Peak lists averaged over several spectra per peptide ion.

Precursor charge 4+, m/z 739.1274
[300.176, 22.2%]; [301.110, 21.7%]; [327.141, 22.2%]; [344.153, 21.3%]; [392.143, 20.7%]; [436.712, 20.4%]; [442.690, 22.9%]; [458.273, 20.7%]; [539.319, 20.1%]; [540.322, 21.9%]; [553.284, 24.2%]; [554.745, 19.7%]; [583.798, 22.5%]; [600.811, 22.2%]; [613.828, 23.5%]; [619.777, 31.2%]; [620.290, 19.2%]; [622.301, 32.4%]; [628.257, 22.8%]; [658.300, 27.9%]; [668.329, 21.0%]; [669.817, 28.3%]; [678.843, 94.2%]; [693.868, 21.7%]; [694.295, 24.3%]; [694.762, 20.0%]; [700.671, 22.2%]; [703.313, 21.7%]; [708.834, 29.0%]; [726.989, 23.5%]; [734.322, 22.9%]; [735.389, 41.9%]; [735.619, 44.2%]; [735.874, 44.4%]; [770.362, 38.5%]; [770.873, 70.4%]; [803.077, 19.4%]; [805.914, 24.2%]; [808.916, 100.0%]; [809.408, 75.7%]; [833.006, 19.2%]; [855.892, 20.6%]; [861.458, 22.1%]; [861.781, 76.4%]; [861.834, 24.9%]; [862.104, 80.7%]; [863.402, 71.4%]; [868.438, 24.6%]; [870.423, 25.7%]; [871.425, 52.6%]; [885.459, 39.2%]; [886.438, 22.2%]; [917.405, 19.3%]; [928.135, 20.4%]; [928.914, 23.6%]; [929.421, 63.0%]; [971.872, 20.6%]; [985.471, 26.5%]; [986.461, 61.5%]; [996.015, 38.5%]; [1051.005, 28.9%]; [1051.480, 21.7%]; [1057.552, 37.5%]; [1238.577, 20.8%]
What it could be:
1) GNEAPNMKPADIVFIIDEKPHDVFTR | 90%
Elemental formula: C132H205N35O40S
Monoisotopic mass: 2952.4804 Da
Explained intensity: 26%
Backbone bonds with an ion: 9 of 25
Residues the ladder does not order: G1-N2, P5-I12, D17-K19, P20-R26
Fragment matches: 301.110 [b(3)]; 554.745 [b(11)-17^2]; 619.777 [b(12)^2]; 620.290 [y(5)-17]; 622.301 [y(10)^2]; 678.843 [y(11)^2]; 735.389 [y(12)^2]; 808.916 [y(13)^2]; 809.408 [y(13)^2 isotope]; 861.458 [y(22)^3]; 871.425 [y(7)]; 928.135 [y(24)^3]; 1238.577 [b(12)]

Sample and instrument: Origin (species): Zea mays. Fragmentation method: CID.